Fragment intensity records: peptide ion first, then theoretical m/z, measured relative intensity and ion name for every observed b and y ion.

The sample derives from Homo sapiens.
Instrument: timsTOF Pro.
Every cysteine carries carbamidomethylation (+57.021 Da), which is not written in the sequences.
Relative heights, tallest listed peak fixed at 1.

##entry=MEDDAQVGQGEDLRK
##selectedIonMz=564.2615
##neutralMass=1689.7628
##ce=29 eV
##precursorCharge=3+
"MZ","Relative intensity","Annotation"
"261.090","0.54","b2"
"303.214","0.59","y2"
"376.117","0.43","b3"
"416.298","0.64","y3"
"451.738","0.56","y8^2+"
"491.144","0.32","b4"
"501.272","1.00","y9^2+"
"531.325","0.23","y4"
"562.181","0.95","b5"
"600.820","0.75","y11^2+"
"658.334","0.46","y12^2+"
"690.240","0.30","b6"
"715.847","0.70","y13^2+"
"717.389","0.75","y6"
"780.368","0.38","y14^2+"
"789.308","0.37","b7"
"845.448","0.39","y7"
"846.330","0.07","b8"
"902.469","0.85","y8"
"1001.537","0.32","y9"
"1129.596","0.27","y10"
$$$$

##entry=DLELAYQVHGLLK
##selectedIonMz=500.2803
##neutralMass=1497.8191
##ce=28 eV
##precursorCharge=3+
"MZ","Relative intensity","Annotation"
"373.281","0.55","y3"
"430.302","1.00","y4"
"479.279","0.68","y8^2+"
"514.798","0.56","y9^2+"
"567.361","0.19","y5"
"571.340","0.67","y10^2+"
"666.430","0.67","y6"
"794.488","0.37","y7"
"957.552","0.27","y8"
"1028.589","0.56","y9"
$$$$

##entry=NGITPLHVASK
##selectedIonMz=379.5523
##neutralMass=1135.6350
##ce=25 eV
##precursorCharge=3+
"MZ","Relative intensity","Annotation"
"271.158","0.50","y5^2+"
"305.182","0.57","y3"
"376.227","1.00","y7^2+"
"404.250","0.46","y4"
"426.751","0.53","y8^2+"
"541.309","0.43","y5"
"596.340","0.33","b6"
"654.393","0.40","y6"
"751.446","0.55","y7"
"852.494","0.29","y8"
$$$$

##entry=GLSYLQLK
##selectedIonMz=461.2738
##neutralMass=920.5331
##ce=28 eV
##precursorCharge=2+
"MZ","Relative intensity","Annotation"
"260.197","1.00","y2"
"388.255","0.63","y3"
"501.340","0.58","y4"
"664.403","0.40","y5"
"751.435","0.94","y6"
$$$$

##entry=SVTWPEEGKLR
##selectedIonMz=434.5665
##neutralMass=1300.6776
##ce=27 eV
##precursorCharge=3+
"MZ","Relative intensity","Annotation"
"288.203","1.00","y2"
"366.206","0.55","y6^2+"
"414.732","0.42","y7^2+"
"416.298","0.37","y3"
"473.319","0.39","y4"
"507.772","0.36","y8^2+"
"564.290","0.58","b10^2+"
"602.362","0.35","y5"
"731.405","0.31","y6"
"828.457","0.18","y7"
$$$$

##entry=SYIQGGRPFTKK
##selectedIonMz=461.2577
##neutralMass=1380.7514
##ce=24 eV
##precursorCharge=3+
"MZ","Relative intensity","Annotation"
"275.208","0.35","y2"
"376.255","0.74","y3"
"492.245","0.35","b4"
"509.793","0.89","y9^2+"
"566.335","1.00","y10^2+"
"620.377","0.31","y5"
"776.478","0.46","y6"
"833.499","0.41","y7"
"890.521","0.24","y8"
"1018.579","0.46","y9"
$$$$

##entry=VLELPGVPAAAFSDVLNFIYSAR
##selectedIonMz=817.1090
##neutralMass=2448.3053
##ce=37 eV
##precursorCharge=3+
"MZ","Relative intensity","Annotation"
"213.160","0.50","b2"
"333.188","0.73","y3"
"342.202","0.79","b3"
"455.286","0.74","b4"
"492.269","0.65","y8^2+"
"496.251","0.81","y4"
"552.339","0.70","b5"
"609.336","0.54","y5"
"609.361","0.96","b6"
"708.429","0.71","b7"
"756.404","0.59","y6"
"870.447","0.71","y7"
"871.449","0.65","y16^2+"
"876.519","0.72","b9"
"947.556","0.29","b10"
"983.531","1.00","y8"
"998.020","0.67","y19^2+"
"1018.593","0.43","b11"
"1082.599","0.65","y9"
"1197.626","0.31","y10"
$$$$

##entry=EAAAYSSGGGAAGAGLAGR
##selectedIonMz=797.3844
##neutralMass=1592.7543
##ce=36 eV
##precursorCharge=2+
"MZ","Relative intensity","Annotation"
"232.140","1.00","y2"
"343.161","0.84","b4"
"473.283","0.88","y5"
"506.225","0.98","b5"
"593.257","0.71","b6"
"601.342","0.79","y7"
"672.379","0.78","y8"
"737.310","0.48","b8"
"743.416","0.44","y9"
"794.332","0.23","b9"
"857.459","0.77","y11"
"914.480","0.43","y12"
"1001.512","0.60","y13"
"1088.544","0.74","y14"
"1251.608","0.37","y15"
"1322.645","0.17","y16"
"1393.682","0.23","y17"
$$$$

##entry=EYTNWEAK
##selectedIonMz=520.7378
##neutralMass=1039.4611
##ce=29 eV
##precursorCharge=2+
"MZ","Relative intensity","Annotation"
"218.150","0.35","y2"
"347.193","0.93","y3"
"508.204","0.53","b4"
"533.272","0.46","y4"
"647.315","1.00","y5"
"694.283","0.33","b5"
"748.362","0.57","y6"
"911.426","0.33","y7"
$$$$